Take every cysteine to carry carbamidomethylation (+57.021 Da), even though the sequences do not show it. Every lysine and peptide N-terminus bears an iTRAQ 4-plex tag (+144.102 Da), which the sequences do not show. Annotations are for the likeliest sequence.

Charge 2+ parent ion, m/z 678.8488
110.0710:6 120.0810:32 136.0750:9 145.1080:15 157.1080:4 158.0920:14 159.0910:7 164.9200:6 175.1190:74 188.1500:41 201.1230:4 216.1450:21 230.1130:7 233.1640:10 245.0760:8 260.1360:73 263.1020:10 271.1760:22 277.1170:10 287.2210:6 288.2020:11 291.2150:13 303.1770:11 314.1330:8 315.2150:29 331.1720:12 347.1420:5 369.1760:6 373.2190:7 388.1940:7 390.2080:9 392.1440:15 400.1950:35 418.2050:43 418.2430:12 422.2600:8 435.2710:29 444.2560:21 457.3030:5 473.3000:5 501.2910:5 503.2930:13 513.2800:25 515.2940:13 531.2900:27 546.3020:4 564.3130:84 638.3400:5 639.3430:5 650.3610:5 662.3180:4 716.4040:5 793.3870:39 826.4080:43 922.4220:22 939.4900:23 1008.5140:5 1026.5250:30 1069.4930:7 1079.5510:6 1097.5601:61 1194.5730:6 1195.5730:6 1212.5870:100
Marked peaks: [(175.1190, "y1"), (288.2020, "y2"), (435.2710, "y3"), (564.3130, "y4"), (826.4080, "y6"), (939.4900, "y7"), (1026.5250, "y8"), (1097.5601, "y9"), (260.1360, "b1"), (331.1720, "b2"), (418.2050, "b3"), (531.2900, "b4"), (793.3870, "b6"), (922.4220, "b7"), (1069.4930, "b8"), (157.1080, "y1-H2O"), (158.0920, "y1-NH3"), (271.1760, "y2-NH3"), (418.2430, "y3-NH3"), (546.3020, "y4-H2O"), (662.3180, "y5-NH3"), (1008.5140, "y8-H2O"), (1079.5510, "y9-H2O"), (400.1950, "b3-H2O"), (513.2800, "b4-H2O"), (303.1770, "a2"), (390.2080, "a3"), (503.2930, "a4"), (201.1230, "int(SL)"), (245.0760, "int(DE)"), (263.1020, "int(FD)"), (277.1170, "int(EF)"), (392.1440, "int(FDE)"), (120.0810, "imm. F"), (145.1080, "cleaved tag")]
Candidate: DASLFDEFLR
Probability correct: 99%
Runners-up: none in contention
Elemental formula: C59[13C]3H93N14[15N]O19; Calculated monoisotopic mass: 1355.6843 Da; Precursor error: -0.9 ppm; Intensity explained: 69%; Bonds covered: 8 of 9; Organism: Mus musculus; Measured neutral mass: 1355.683 Da

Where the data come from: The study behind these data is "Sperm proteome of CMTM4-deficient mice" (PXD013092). Species: Mus musculus. Conditions of this sample: material: sperm; itraq mix: Cmtm4 knockout and wild type. The peptides result from digestion with trypsin. For these measurements the instrument was Q Exactive.